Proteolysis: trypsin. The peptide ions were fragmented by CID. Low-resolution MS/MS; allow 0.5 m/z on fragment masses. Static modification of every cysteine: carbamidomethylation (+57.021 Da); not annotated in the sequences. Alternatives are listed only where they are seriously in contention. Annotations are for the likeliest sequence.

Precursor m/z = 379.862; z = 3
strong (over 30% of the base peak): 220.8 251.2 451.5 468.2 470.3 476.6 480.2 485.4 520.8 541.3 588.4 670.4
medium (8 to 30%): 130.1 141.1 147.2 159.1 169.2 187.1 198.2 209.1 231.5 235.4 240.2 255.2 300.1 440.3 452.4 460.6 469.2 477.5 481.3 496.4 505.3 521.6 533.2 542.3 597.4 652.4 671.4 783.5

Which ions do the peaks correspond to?
147.2	y1
470.3	y4
541.3	y5
670.4	y6
485.4	y8++
520.8	y9++
169.2	b2
468.2	b4
597.4	b5
496.4	b9++
130.1	y1-NH3
141.1	a2
440.3	a4
783.5	y7 or b7
159.1	imm. W
469.2	b4 13C
542.3	y5 13C
671.4	y6 13C

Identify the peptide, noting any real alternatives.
{"PAWLEADHAK": 0.99}

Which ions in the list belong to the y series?
y1, y4, y5, y6, y8 and y9.

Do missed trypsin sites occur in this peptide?
Missed cleavages: none.